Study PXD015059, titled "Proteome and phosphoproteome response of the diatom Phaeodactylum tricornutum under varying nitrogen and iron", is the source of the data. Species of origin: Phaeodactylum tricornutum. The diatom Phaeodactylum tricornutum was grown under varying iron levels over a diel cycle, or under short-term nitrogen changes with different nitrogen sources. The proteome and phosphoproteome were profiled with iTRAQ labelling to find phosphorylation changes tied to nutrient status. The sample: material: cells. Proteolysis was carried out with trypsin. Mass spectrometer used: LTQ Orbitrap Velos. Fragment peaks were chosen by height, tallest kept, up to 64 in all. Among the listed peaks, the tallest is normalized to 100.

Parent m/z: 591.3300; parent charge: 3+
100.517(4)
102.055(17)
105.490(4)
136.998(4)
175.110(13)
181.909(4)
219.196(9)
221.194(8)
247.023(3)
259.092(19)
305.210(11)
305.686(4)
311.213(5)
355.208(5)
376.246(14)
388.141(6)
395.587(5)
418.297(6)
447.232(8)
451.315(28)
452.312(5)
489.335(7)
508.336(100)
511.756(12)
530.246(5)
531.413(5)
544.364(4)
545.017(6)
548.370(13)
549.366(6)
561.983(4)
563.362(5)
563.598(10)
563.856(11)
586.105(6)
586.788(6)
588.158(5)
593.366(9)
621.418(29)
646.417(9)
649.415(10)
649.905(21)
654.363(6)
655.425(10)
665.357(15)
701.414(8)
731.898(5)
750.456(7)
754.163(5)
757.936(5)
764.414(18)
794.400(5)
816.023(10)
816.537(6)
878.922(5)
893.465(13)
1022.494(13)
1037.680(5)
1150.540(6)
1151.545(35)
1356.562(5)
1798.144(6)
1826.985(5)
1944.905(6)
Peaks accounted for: [(451.32, "y1 +K(+304.21)"), (508.34, "y2 +G"), (621.42, "y3 +I"), (311.21, "y3^2"), (750.46, "y4 +E"), (376.25, "b1 +(+304.21)-A"), (665.36, "b3 +W(+31.99)A"), (764.41, "b4 +V"), (893.47, "b5 +E"), (1022.49, "b6 +E"), (1151.55, "b7 +E"), (259.09, "int(EE)"), (102.06, "E immonium"), (305.21, "whole tag")]
Best candidate: (+304.21)-AW(+31.99)AVEEEIGK(+304.21)
Confidence: good
Runners-up: none close
PTMs: an iTRAQ 8-plex tag on the N-terminus, dioxidation on W2 and an iTRAQ 8-plex tag on K10; Calculated mass: 1770.9613 Da; Intensity explained: 49%; Bond coverage: 8 of 9; Observed mass: 1770.968 Da; Residues the ladder does not order: W2-A3